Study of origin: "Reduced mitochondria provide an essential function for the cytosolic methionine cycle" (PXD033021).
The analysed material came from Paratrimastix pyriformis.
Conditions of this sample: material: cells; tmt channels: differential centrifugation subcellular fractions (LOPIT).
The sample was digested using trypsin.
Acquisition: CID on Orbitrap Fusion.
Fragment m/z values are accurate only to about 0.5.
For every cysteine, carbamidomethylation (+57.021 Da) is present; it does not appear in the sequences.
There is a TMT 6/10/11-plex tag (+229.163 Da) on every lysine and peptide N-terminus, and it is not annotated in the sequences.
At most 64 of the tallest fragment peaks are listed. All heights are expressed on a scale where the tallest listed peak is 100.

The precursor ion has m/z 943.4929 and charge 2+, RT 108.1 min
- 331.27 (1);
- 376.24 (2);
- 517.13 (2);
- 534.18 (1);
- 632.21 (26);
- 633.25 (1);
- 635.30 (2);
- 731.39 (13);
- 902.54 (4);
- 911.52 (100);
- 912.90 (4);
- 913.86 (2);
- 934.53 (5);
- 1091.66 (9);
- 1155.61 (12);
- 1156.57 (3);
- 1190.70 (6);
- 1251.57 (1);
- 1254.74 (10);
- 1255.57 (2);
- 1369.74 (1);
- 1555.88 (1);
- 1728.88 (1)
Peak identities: b1 331.27, y1 376.24, b3 632.21, b3 iso1 633.25, y4 635.30, b4 731.39, y6 911.52, precursor-18^2 934.53, y8 1155.61, y8 iso1 1156.57, b8 1251.57, y9 1254.74, y9 iso1 1255.57
ID: TWDVPFM[Oxidation]ETSAK - 0.99
PTMs: oxidation on M7
Theoretical neutral mass: 1884.9697 Da
Precursor error: +0.8 ppm
Bond coverage: 6 of 11
Source protein: transketolase (PAPYR_458, A0ABQ8UYJ8)
Position in protein: 108-119
Stretches of unproven order: W2-D3, P5-F6, M7-E8, T9-A11